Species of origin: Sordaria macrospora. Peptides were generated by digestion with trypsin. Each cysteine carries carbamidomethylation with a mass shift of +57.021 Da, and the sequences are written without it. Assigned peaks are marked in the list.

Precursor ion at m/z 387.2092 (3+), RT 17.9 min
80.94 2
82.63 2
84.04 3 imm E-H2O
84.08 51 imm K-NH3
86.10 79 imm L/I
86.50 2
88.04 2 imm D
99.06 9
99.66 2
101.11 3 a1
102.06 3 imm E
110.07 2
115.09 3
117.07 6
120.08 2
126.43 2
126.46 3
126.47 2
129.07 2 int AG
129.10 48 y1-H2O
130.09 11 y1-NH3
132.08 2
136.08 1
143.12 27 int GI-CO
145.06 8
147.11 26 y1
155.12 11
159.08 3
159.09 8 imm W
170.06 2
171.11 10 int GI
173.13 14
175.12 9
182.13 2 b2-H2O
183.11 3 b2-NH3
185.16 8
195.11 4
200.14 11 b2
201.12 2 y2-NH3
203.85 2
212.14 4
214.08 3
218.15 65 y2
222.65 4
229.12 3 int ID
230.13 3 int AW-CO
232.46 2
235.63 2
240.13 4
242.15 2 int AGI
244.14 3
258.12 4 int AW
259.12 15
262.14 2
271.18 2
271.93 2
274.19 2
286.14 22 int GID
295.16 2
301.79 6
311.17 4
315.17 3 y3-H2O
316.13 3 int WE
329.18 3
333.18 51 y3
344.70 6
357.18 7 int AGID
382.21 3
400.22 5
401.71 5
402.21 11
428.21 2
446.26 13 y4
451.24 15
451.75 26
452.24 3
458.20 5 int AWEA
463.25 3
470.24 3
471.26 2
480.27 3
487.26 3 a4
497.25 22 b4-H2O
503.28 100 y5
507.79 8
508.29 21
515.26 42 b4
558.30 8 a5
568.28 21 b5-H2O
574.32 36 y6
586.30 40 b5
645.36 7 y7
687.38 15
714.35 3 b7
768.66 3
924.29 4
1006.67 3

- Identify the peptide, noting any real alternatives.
  KAWEAAGIDAK
How sure: 99%

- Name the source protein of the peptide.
  Large ribosomal subunit protein eL14 domain-containing protein (SMACR_01319, A0A8S8ZUU2), residues 83 to 93.